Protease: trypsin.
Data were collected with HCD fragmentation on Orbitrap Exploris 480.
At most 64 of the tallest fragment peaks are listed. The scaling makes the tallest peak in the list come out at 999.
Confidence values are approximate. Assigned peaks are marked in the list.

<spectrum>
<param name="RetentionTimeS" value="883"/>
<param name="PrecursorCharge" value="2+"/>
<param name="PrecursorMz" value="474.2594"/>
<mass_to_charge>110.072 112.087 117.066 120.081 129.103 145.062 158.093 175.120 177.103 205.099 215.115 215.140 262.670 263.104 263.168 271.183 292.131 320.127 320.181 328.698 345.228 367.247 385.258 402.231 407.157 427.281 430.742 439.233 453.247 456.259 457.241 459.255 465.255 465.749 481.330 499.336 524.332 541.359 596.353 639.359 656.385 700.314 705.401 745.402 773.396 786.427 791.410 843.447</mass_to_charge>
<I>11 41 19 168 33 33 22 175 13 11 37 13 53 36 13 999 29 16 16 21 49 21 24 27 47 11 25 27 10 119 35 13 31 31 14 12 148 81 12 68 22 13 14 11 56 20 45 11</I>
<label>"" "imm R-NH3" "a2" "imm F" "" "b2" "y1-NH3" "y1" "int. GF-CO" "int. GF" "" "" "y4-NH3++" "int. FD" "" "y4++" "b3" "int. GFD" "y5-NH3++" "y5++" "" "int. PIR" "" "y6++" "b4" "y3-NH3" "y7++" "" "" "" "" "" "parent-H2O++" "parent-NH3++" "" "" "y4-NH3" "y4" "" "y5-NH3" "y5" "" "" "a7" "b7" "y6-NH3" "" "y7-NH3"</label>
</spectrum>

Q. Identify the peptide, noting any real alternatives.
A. SGFDPIRR, near certain, 99%

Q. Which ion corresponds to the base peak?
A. m/z 271.183, ion y4++, the last 4 residues (PIRR), charge 2+.